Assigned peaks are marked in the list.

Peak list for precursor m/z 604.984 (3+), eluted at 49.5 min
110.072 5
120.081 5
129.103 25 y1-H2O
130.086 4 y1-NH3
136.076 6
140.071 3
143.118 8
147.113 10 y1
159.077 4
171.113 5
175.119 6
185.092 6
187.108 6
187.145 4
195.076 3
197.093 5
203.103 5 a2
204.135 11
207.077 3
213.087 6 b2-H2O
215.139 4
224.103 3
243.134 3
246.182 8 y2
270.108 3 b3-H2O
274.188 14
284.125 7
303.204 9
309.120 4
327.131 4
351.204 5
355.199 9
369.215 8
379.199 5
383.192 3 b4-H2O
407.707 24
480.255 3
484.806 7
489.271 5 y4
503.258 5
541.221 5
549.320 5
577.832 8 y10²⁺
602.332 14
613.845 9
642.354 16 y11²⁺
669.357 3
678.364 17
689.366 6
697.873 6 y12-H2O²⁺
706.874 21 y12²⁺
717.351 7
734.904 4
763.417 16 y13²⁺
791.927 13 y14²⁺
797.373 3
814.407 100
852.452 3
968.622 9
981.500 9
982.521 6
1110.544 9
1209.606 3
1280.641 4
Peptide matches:
  ETGLEEADRPLLGE(+57.02)VK (confidence 0.70)
Observed mass: 1811.930 Da

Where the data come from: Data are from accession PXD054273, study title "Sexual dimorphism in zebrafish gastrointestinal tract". The sample was taken from Danio rerio. Experimental condition: material: gastrointestinal tract. Proteins were cut into peptides with trypsin. Which instrument and fragmentation? Q Exactive HF and HCD.